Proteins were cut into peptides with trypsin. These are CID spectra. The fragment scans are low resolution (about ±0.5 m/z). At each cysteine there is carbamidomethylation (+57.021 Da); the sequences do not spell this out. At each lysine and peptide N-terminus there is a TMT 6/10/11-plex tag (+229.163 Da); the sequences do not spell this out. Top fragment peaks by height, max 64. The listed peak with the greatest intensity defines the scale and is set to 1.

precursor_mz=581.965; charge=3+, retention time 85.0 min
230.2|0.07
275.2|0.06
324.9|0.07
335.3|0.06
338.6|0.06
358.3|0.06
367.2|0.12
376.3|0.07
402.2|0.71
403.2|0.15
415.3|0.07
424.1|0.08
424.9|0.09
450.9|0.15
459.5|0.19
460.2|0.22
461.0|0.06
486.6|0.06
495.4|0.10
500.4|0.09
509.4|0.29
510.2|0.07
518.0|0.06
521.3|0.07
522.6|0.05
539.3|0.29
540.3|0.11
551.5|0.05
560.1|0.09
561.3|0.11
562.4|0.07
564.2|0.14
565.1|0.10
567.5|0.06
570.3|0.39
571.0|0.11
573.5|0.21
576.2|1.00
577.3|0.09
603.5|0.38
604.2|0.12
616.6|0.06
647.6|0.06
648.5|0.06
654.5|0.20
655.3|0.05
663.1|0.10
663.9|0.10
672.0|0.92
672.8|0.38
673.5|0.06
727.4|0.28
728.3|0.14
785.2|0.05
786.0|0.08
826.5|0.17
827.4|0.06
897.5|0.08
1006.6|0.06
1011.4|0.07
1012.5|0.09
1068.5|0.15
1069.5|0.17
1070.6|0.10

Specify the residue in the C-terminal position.
R (arginine).

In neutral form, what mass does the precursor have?
Multiplying (m/z − 1.00728) by 3 gives a neutral mass of 1742.873 Da.

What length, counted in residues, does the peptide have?
Length: 13 residues.

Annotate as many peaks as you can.
y4 at 564.2 | y5 +Y at 727.4 | y6 +V at 826.5 | y7 +A at 897.5 | y8 +N at 1011.4 | y9 +G at 1068.5 | y10²⁺ +H at 603.5 | y11²⁺ +H at 672.0 | b2 +GD at 402.2 | b3 +H at 539.3 | b5²⁺ +HG at 367.2 | b6²⁺ +N at 424.1 | b7²⁺ +A at 460.2 | b8²⁺ +V at 509.4 | b3-H2O at 521.3 | b6-H2O²⁺ at 415.3 | b7-H2O²⁺ at 450.9 | b8-H2O²⁺ at 500.4 | parent-H2O³⁺ at 576.2 | b2 isotope at 403.2 | b3 isotope at 540.3 | y5 isotope at 728.3 | y6 isotope at 827.4

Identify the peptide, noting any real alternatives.
GDHHGNAVYLFER
How sure: very strong, 99%
Runners-up: nothing close

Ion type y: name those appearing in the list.
y4, y5, y6, y7, y8, y9, y10 and y11.

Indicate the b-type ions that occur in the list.
b2, b3, b5, b6, b7 and b8.

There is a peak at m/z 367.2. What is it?
m/z 367.2: b5²⁺, the first 5 residues (GDHHG), charge 2+.

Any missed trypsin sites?
Zero missed sites.